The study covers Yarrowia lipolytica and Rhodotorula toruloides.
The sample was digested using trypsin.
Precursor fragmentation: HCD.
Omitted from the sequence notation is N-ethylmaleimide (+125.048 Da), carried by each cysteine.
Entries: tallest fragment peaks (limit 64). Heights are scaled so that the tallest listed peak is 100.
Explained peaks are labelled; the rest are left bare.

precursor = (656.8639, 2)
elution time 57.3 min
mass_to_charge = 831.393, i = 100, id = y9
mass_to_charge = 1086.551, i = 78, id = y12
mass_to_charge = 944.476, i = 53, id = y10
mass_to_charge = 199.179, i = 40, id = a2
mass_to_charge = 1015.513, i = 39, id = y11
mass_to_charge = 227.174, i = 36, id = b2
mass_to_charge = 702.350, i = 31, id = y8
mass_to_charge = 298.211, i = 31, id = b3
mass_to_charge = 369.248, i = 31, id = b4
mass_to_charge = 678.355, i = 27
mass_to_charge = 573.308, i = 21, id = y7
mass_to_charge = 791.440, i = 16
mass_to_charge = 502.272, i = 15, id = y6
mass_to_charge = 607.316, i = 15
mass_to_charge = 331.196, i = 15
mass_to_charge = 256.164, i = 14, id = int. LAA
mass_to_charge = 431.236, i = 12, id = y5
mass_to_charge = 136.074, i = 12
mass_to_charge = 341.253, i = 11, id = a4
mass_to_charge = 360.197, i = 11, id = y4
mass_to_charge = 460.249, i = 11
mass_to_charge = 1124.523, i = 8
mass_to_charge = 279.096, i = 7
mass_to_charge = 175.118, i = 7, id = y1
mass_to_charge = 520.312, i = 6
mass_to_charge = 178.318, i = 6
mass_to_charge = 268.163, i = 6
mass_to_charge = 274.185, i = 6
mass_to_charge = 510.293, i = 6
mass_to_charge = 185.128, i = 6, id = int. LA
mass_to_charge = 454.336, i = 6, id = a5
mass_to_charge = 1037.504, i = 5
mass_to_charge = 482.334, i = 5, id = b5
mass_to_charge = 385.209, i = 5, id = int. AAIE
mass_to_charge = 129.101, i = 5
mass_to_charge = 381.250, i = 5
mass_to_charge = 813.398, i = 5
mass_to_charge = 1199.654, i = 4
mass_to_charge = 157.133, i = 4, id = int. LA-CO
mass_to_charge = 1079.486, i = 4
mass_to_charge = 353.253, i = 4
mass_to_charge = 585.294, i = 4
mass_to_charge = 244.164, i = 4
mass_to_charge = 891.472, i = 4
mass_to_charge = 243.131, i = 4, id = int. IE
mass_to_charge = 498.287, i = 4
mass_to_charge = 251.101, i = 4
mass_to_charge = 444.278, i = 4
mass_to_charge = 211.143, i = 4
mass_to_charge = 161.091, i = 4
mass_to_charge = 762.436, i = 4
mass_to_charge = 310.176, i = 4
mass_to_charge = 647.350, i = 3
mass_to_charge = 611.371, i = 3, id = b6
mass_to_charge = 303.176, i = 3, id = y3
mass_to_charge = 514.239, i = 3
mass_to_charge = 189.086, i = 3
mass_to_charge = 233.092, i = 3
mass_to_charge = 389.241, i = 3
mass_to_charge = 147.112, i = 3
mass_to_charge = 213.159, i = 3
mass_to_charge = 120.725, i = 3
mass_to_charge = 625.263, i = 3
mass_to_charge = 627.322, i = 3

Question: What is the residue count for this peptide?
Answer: Peptide length = 14 residues.

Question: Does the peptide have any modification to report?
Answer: No, none.

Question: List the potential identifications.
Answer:
#1 ILAAIEEAAAGGAR (0.99)

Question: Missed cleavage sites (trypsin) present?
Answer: No missed cleavages.

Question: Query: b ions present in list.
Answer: b2, b3, b4, b5 and b6.